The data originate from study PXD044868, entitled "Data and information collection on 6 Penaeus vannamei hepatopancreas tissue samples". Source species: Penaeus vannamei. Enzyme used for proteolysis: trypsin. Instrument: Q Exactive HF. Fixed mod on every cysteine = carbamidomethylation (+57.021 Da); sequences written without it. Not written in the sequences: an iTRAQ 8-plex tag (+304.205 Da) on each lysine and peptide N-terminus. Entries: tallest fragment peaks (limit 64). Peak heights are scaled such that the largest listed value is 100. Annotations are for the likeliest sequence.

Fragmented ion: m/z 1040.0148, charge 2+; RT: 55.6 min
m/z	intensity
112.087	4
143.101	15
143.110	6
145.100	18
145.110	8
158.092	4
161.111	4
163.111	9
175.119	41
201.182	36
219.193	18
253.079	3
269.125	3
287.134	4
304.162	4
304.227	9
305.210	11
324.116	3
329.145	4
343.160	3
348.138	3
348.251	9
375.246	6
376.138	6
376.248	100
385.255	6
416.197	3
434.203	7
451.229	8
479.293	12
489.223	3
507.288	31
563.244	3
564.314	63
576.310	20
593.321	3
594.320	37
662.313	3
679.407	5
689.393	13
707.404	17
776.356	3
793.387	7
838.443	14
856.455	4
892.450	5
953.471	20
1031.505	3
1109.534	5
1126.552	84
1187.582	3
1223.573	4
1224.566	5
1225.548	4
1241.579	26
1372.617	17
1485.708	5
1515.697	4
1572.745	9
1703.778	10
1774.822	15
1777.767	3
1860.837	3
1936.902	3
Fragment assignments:
- 175.119: y1 +R
- 304.162: y2 +E
- 451.229: y3 +F
- 564.314: y4 +I
- 793.387: y6 +ND
- 892.450: y7 +V
- 1126.552: y9 +SF
- 1241.579: y10 +N[Deamidated]
- 1372.617: y11 +M
- 1485.708: y12 +I
- 1572.745: y13 +S
- 1703.778: y14 +M
- 376.248: b1 +A
- 507.288: b2 +M
- 594.320: b3 +S
- 707.404: b4 +I
- 838.443: b5 +M
- 953.471: b6 +N[Deamidated]
- 1187.582: b8 +SF
- 1515.697: b11 +VND
- 158.092: y1-NH3
- 287.134: y2-NH3
- 434.203: y3-NH3
- 662.313: y5-NH3
- 776.356: y6-NH3
- 1109.534: y9-NH3
- 1223.573: y10-H2O
- 1224.566: y10-NH3
- 576.310: b3-H2O
- 689.393: b4-H2O
- 348.251: a1
- 479.293: a2
- 679.407: a4
- 1031.505: precursor-NH3²⁺
- 329.145: VND internal
- 343.160: NDI internal
- 112.087: imm R-NH3
- 305.210: intact tag
Suggested sequence: AMSIMN[Deamidated]SFVNDIFER
Reliability: 0.99
Competing matches: none in contention
PTMs: deamidation on N6
Molecular formula: C84[13C]7H143N22[15N]O28S2
Calculated mass: 2078.0120 Da
Explained intensity: 76%
Backbone bonds with an ion: 12 of 14
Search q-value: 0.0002
Neutral mass: 2078.015 Da
Stretches of unproven order: S7-F8, N10-D11